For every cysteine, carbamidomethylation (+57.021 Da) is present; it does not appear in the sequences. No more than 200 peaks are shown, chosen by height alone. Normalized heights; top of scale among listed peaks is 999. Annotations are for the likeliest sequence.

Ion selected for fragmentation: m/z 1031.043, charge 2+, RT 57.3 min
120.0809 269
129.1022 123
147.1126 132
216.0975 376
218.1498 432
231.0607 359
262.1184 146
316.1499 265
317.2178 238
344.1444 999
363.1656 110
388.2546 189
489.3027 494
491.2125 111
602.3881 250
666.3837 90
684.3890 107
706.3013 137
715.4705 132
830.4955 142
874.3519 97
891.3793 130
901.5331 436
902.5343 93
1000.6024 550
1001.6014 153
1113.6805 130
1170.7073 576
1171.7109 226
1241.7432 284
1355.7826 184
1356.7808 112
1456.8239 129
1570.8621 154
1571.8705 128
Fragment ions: 147.1126 y1, 218.1498 y2, 317.2178 y3, 388.2546 y4, 489.3027 y5, 602.3881 y6, 715.4705 y7, 830.4955 y8, 901.5331 y9, 1000.6024 y10, 1113.6805 y11, 1170.7073 y12, 1241.7432 y13, 1355.7826 y14, 1456.8239 y15, 231.0607 b2, 344.1444 b3, 491.2125 b4, 706.3013 b6, 891.3793 b8, 129.1022 y1-H2O, 874.3519 b8-NH3, 316.1499 a3, 216.0975 int NT, 262.1184 int FN, 363.1656 int FNT, 120.0809 immonium F, 902.5343 y9 isotope, 1001.6014 y10 isotope, 1171.7109 y12 isotope, 1356.7808 y14 isotope
Leading candidate: DDLFNTNAGIVADLITAVAK
Reliability: confident, 99%
Intensity explained: 94%; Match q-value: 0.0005; Neutral mass: 2060.071 Da; Residues whose order the peaks leave open: none

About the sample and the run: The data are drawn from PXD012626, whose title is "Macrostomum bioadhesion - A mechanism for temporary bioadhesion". The sample comes from Macrostomum lignano. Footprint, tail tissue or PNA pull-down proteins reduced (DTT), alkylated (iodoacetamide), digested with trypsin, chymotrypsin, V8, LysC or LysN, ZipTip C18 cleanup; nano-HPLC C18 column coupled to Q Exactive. Recorded for this sample: strain: DV1; material: adhesive footprints. The protein sample was treated with trypsin for digestion. These are HCD spectra acquired on Q Exactive.